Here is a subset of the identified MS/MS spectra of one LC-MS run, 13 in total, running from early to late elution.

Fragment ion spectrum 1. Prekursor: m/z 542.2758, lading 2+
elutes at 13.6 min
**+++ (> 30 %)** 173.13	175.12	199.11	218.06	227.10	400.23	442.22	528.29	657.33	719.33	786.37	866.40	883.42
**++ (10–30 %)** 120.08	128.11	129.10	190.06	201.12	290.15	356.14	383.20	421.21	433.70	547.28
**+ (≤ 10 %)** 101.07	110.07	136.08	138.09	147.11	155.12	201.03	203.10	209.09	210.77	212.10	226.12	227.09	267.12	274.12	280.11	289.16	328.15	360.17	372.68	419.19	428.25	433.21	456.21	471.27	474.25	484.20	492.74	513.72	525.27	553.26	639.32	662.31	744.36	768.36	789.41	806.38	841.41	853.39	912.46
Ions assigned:
175.12	y1
400.23	y3
471.27	y4
528.29	y5
657.33	y6
786.37	y7
883.42	y8
442.22	y8(2+)
492.74	y9(2+)
201.12	b2
383.20	y3-17
639.32	y6-18
768.36	y7-18
866.40	y8-17
433.21	y8-18(2+)
433.70	y8-17(2+)
173.13	a2
199.11	internal TP
209.09	internal PE-18
226.12	internal PQ
227.10	internal PE
328.15	internal TPE
356.14	internal PEE
484.20	internal PEEGA
101.07	Q immonium
Call: VTPEEGAPQR
Certainty: firm
Formula: C45H74N14O17
Calculated mass: 1082.5356 Da
Backbone bonds with an ion: 8 of 9
Protein: Unconventional myosin-VI-like isoform X1 (LOC116306798, A0A6P8J413)
Position in protein: 1094-1103

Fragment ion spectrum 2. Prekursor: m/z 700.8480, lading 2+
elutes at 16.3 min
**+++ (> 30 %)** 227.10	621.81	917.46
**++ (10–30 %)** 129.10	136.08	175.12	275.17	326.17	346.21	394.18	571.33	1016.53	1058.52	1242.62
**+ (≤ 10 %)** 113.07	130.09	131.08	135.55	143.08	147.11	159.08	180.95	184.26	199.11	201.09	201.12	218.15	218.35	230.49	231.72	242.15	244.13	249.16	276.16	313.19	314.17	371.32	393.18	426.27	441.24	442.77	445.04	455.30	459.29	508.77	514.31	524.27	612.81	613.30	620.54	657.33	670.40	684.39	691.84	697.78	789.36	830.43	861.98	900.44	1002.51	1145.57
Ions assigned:
147.11	y1
514.31	y4
571.33	y5
670.40	y6
830.43	y7
917.46	y8
1016.53	y9
508.77	y9(2+)
1145.57	y10
1242.62	y11
621.81	y11(2+)
159.08	b2
129.10	y1-18
130.09	y1-17
900.44	y8-17
612.81	y11-18(2+)
613.30	y11-17(2+)
131.08	a2
691.84	precursor-18(2+)
199.11	internal TP
227.10	internal PE
326.17	internal PEV
Call: GTPEVSC[Carbamidomethyl]VGPNRK
Certainty: firm
Formula: C57H97N19O20S
Calculated mass: 1399.6878 Da
Backbone bonds with an ion: 9 of 12
Protein: Filamin-A-like (LOC116305872, A0A6P8IWE9)
Position in protein: 1453-1465

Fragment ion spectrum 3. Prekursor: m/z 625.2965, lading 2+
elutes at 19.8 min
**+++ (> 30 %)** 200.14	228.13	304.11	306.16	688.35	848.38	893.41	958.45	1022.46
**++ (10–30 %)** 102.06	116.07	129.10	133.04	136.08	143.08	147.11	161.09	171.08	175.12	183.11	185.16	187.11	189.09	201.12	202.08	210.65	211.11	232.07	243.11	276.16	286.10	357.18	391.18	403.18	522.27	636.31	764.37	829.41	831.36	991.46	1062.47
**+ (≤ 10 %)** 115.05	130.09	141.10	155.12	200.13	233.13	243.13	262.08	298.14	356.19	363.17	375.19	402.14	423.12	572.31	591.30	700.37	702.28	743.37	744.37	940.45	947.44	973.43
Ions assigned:
175.12	y1
522.27	y4
636.31	y5
764.37	y6
893.41	y7
1022.46	y8
228.13	b2
357.18	b3
572.31	y5-64
700.37	y6-64
829.41	y7-64
958.45	y8-64
211.11	b2-17
200.14	a2
102.06	E immonium
Call: NLEEQNSM[Oxidation]LR
Certainty: firm
Formula: C49H84N16O20S
Calculated mass: 1248.5769 Da
Backbone bonds with an ion: 6 of 9
Protein: Lamin-A-like isoform X2 (LOC116306100, A0A6P8IXY5)
Position in protein: 56-65

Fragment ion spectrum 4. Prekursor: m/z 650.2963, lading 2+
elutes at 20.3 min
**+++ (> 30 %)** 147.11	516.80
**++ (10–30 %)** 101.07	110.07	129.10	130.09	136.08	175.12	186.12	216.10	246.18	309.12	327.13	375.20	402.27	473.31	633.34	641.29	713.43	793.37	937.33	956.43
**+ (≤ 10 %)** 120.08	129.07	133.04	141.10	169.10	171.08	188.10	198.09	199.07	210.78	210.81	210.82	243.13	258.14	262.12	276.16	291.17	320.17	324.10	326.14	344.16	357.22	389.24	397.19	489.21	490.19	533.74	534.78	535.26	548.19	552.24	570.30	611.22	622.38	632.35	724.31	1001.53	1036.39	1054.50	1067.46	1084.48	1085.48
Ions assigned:
147.11	y1
246.18	y2
402.27	y4
473.31	y5
633.34	y6
793.37	y7
397.19	y7(2+)
956.43	y8
1084.48	y9
216.10	b2
344.16	b3
129.10	y1-18
130.09	y1-17
1067.46	y9-17
198.09	b2-18
199.07	b2-17
326.14	b3-18
327.13	b3-17
489.21	b4-18
490.19	b4-17
937.33	b8-18
1036.39	b9-18
101.07	a1
188.10	a2
641.29	precursor-18(2+)
129.07	internal AG
324.10	internal YC[Carbamidomethyl]
133.04	C(cam) immonium
136.08	Y immonium
Call: QSQYC[Carbamidomethyl]C[Carbamidomethyl]AGVVK
Certainty: firm
Formula: C53H86N16O18S2
Calculated mass: 1298.5747 Da
Backbone bonds with an ion: 8 of 10
Protein: Galaxin-like (LOC116287633, A0A6P8H3Z4)
Position in protein: 59-69

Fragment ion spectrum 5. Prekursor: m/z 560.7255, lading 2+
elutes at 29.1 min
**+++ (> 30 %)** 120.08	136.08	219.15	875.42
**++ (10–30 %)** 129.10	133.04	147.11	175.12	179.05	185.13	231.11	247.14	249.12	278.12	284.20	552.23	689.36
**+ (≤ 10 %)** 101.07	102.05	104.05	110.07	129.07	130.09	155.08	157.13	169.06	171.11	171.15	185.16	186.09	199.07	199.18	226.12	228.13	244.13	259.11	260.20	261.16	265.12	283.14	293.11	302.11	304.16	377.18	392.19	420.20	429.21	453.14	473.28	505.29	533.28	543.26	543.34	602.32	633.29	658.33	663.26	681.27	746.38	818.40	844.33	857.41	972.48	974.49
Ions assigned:
147.11	y1
261.16	y2
392.19	y3
552.23	y4
681.27	y5
844.33	y6
129.10	y1-18
130.09	y1-17
244.13	y2-17
663.26	y5-18
259.11	b2-18
102.05	a1
249.12	a2
453.14	internal YEC[Carbamidomethyl]
104.05	M immonium
120.08	F immonium
133.04	C(cam) immonium
136.08	Y immonium
Call: EFYEC[Carbamidomethyl]MNK
Certainty: firm
Formula: C48H69N11O16S2
Calculated mass: 1119.4365 Da
Backbone bonds with an ion: 6 of 7
Protein: Iodotyrosine deiodinase (LOC116302595, A0A6P8IN43)
Position in protein: 90-97
Further peaks fit a co-eluting peptide: FVGESEANIR (2+, m/z 561.28): y1 175.12, b2 247.14, b3 304.16, y4 473.28, y5 602.32, y6 689.36, y7 818.40, y8 875.42, y9 974.49

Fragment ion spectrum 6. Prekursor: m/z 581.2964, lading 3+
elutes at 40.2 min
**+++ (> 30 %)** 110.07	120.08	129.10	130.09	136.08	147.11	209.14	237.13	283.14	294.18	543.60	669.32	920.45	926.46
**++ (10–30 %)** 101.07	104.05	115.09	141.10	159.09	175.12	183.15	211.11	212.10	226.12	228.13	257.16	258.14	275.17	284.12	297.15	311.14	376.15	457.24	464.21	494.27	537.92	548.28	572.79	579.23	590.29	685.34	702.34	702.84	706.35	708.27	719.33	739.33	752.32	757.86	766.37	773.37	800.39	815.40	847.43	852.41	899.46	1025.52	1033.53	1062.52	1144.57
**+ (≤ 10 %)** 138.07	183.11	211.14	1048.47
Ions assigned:
147.11	y1
275.17	y2
590.29	y4
719.33	y5
847.43	y6
702.34	y11(2+)
766.37	y12(2+)
543.60	y13(3+)
211.14	b2
129.10	y1-18
130.09	y1-17
257.16	y2-18
258.14	y2-17
757.86	y12-17(2+)
183.15	a2
101.07	Q immonium
159.09	W immonium
702.84	y11(2+) M+1
Call: LPQAQEEVKEWEQK
Certainty: firm
Formula: C77H120N20O26
Calculated mass: 1740.8683 Da
Backbone bonds with an ion: 8 of 13
Protein: Sorting nexin-2 (LOC116297462, A0A6P8IA27)
Position in protein: 417-430

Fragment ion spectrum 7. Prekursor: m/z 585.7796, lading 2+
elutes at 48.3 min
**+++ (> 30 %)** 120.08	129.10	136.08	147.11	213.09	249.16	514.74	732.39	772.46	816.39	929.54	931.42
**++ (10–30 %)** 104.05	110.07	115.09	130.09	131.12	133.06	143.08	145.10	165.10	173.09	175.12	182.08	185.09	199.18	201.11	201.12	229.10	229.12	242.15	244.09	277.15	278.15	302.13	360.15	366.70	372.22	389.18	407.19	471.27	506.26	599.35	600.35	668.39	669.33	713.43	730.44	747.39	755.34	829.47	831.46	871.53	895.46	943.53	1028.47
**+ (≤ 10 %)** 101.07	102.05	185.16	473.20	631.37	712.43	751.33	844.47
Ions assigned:
147.11	y1
278.15	y2
407.19	y3
506.26	y4
669.33	y5
816.39	y6
931.42	y7
1028.47	y8
514.74	y8(2+)
143.08	b2
129.10	y1-18
130.09	y1-17
389.18	y3-18
115.09	a2
360.15	internal PDF
751.33	internal PDFYVE
102.05	E immonium
104.05	M immonium
120.08	F immonium
136.08	Y immonium
Call: AAPDFYVEMK
Certainty: firm
Formula: C54H79N11O16S
Calculated mass: 1169.5427 Da
Backbone bonds with an ion: 8 of 9
Protein: Ankyrin repeat domain-containing protein 13D-like (LOC116297790, A0A6P8IB23)
Position in protein: 134-143

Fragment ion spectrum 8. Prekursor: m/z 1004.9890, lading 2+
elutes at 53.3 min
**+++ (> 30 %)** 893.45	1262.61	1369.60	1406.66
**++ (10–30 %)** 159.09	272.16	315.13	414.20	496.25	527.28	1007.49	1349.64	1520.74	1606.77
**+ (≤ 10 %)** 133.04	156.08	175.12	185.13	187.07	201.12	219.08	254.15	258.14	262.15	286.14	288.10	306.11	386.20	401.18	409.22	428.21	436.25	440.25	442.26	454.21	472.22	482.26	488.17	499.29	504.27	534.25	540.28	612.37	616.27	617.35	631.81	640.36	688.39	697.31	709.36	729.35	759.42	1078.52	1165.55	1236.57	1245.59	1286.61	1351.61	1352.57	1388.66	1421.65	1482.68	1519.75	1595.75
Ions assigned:
534.25	y5
697.31	y6
1369.60	y12
1482.68	y13
315.13	b4
414.20	b5
527.28	b6
640.36	b7
1352.57	y12-17
386.20	a5
499.29	a6
612.37	a7
133.04	C(cam) immonium
Call: GAGEVILPNC[Carbamidomethyl]TSIYTNDGK
Certainty: good
Formula: C85H137N23O31S
Calculated mass: 2007.9572 Da
Backbone bonds with an ion: 6 of 18
Protein: Calcium-transporting ATPase (LOC116299017, A0A6P8IDH5)
Position in protein: 541-559

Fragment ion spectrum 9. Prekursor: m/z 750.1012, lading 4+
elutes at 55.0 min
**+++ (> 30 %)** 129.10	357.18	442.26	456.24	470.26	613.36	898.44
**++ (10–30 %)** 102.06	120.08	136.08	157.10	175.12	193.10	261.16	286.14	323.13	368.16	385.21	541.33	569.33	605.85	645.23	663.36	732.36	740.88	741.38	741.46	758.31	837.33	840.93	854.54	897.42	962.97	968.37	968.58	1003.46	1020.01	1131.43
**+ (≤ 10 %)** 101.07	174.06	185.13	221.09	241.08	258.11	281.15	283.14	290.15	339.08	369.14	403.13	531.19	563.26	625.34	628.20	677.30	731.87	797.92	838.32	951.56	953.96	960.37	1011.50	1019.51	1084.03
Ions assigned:
261.16	y2
625.34	y5
740.88	y12(2+)
840.93	y14(2+)
898.44	y15(2+)
962.97	y16(2+)
1019.51	y17(2+)
1084.03	y18(2+)
157.10	b2
286.14	b3
960.37	b8
731.87	y12-18(2+)
732.36	y12-17(2+)
953.96	y16-18(2+)
129.10	a2
101.07	Q immonium
102.06	E immonium
741.38	y12(2+) M+1
1020.01	y17(2+) M+1
Call: GVEEQC[Carbamidomethyl]QELEDSLQEEQNKVNHLNK
Certainty: good
Formula: C122H197N37O49S
Calculated mass: 2996.3782 Da
Backbone bonds with an ion: 10 of 24
Protein: Myosin heavy chain, striated muscle-like isoform X1 (LOC116299520, A0A6P8IE54)
Position in protein: 988-1012

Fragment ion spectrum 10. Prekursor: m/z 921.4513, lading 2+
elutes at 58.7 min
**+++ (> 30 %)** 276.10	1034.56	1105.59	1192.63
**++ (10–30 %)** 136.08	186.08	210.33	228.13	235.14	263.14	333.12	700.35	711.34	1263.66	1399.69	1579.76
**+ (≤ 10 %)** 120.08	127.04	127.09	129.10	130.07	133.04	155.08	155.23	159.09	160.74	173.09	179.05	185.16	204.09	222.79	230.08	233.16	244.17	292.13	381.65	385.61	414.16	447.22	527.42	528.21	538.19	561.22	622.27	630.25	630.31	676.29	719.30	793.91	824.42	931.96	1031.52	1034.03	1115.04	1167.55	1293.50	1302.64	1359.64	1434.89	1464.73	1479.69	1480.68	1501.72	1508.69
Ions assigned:
711.34	y7
824.42	y8
1034.56	y10
1105.59	y11
1192.63	y12
1263.66	y13
1464.73	y16
1579.76	y17
263.14	b2
561.22	b6-18
719.30	b8-18
235.14	a2
292.13	internal FSG
120.08	F immonium
136.08	Y immonium
Call: VYDGGSASAPLLGTFSGSR
Certainty: good
Formula: C80H124N22O28
Calculated mass: 1840.8955 Da
Backbone bonds with an ion: 8 of 18
Protein: DMBT1-like protein (LOC116304028, A0A6P8ITM2)
Position in protein: 217-235

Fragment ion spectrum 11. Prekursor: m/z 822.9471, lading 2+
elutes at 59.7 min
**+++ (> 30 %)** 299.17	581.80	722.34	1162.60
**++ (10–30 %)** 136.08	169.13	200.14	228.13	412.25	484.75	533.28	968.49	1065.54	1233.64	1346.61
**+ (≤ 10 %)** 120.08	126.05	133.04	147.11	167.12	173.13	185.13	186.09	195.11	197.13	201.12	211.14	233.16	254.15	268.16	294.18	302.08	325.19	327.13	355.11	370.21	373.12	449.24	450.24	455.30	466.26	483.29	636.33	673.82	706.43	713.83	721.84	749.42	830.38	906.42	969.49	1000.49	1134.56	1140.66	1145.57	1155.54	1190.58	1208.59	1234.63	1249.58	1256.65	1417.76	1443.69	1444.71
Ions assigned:
968.49	y8
484.75	y8(2+)
1065.54	y9
533.28	y9(2+)
1162.60	y10
581.80	y10(2+)
1233.64	y11
1417.76	y13
228.13	b2
299.17	b3
412.25	b4
483.29	b5
1145.57	y10-17
466.26	b5-17
200.14	a2
455.30	a5
167.12	internal PP-28
185.13	internal IA
195.11	internal PP
Call: NIALAPPPPTNPWTR
Certainty: good
Formula: C76H117N21O20
Calculated mass: 1643.8784 Da
Backbone bonds with an ion: 6 of 14
Protein: La-related protein 1B-like (LOC116291868, A0A6P8HJB4)
Position in protein: 63-77

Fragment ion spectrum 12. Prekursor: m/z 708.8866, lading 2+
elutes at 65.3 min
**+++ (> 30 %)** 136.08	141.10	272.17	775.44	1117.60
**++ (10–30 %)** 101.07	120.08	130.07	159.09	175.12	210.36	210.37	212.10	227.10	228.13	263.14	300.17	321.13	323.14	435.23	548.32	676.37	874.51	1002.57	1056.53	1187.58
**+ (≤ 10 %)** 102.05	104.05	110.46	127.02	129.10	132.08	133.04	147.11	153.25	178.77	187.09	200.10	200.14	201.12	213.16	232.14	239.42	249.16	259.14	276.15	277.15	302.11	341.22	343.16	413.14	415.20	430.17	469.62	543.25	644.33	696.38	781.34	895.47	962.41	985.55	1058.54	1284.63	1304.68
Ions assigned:
175.12	y1
272.17	y2
435.23	y3
548.32	y4
676.37	y5
775.44	y6
874.51	y7
1002.57	y8
1117.60	y9
300.17	b2
415.20	b3
543.25	b4
985.55	y8-17
200.14	internal QV-28
228.13	internal QV
249.16	internal LY-28
277.15	internal LY
302.11	internal WD
341.22	internal VQL
343.16	internal DQV
430.17	internal WDQ
101.07	Q immonium
136.08	Y immonium
159.09	W immonium
Call: IWDQVVQLYPR
Certainty: firm
Formula: C67H101N17O17
Calculated mass: 1415.7561 Da
Backbone bonds with an ion: 9 of 10
Protein: Protein MON2 homolog (LOC116305458, A0A6P8IVB2)
Position in protein: 1666-1676

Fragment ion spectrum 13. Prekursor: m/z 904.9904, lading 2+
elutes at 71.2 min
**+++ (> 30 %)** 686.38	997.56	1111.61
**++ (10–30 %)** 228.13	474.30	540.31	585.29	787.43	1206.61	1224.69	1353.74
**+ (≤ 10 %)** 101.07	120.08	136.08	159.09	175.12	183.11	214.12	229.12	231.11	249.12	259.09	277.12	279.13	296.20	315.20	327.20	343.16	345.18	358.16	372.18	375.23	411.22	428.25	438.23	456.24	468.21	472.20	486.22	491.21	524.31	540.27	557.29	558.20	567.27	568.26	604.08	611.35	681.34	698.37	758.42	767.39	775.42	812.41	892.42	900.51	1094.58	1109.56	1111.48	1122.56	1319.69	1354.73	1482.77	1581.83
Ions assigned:
175.12	y1
375.23	y3
474.30	y4
686.38	y6
787.43	y7
900.51	y8
997.56	y9
1111.61	y10
1224.69	y11
1353.74	y12
1482.77	y13
1581.83	y14
228.13	b2
327.20	b3
456.24	b4
585.29	b5
698.37	b6
812.41	b7
1094.58	y10-17
438.23	b4-18
567.27	b5-18
568.26	b5-17
681.34	b6-17
428.25	a4
557.29	a5
214.12	internal NV
229.12	internal VE
259.09	internal EE
343.16	internal NVE
358.16	internal VEE
372.18	internal EEL
472.20	internal NVEE
486.22	internal EELN
Call: LNVEELNPLTPDVISR
Certainty: firm
Formula: C79H133N21O27
Calculated mass: 1807.9680 Da
Backbone bonds with an ion: 12 of 15
Protein: protein-synthesizing GTPase (LOC116289521, A0A6P8H7D9)
Position in protein: 25-40
Further peaks fit a co-eluting peptide: EFVDLPTSYFAPGAPAK (2+, m/z 905.45): b2 277.12, y3 315.20, b4 491.21, y6 540.31, y7 611.35, y8 758.42, y11 1109.56, y12 1206.61, y13 1319.69

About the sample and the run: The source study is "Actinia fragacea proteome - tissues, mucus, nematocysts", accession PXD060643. Sample species: Actinia fragacea. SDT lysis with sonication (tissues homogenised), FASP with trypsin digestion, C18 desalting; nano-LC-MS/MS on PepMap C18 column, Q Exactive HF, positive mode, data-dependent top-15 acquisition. Sample conditions: material: nematocysts; extract: SDT buffer protein extract, trypsin digest. Enzymatic digestion was performed using trypsin. The mass spectrometer was Q Exactive HF.